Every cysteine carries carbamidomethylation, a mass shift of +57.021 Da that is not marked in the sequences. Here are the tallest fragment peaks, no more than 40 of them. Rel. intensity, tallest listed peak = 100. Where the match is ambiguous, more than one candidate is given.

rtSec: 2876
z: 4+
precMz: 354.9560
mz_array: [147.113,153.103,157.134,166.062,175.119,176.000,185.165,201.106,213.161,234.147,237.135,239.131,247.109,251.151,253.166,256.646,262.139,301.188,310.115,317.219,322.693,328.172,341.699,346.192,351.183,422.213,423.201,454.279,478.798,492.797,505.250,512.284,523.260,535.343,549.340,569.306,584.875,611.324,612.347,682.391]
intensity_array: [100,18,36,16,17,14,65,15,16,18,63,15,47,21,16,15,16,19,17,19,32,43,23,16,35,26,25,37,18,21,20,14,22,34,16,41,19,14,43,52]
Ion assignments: 147.113 is y1 +K; 317.219 is y3 +GI; 454.279 is y4 +H; 569.306 is y5 +D; 682.391 is y6 +L; 341.699 is y6^2; 237.135 is b2 +VH; 351.183 is b3 +N; 422.213 is b4 +A; 523.260 is b5 +T; 262.139 is b5^2; 505.250 is b5-H2O; 185.165 is LV-CO internal; 213.161 is LV internal; 310.115 is DHG internal; 423.201 is LDHG internal
First choice: VHNATLVLDHGIK
Confidence in the match: very high
PTMs: none | Formula: C63H105N19O18 | Theoretical neutral mass: 1415.7885 Da | Precursor error: +4.5 ppm | Bonds covered: 9 of 12 | Species: Bombyx mori | Precursor neutral mass: 1415.795 Da

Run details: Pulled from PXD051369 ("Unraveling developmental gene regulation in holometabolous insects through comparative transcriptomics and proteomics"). The sample originates from Bombyx mori. The sample: material: whole animal; time: pupa, day 3 post-pupation; stage: pupa. The digesting enzyme was trypsin. Instrument = Orbitrap Exploris 480; fragmentation = HCD.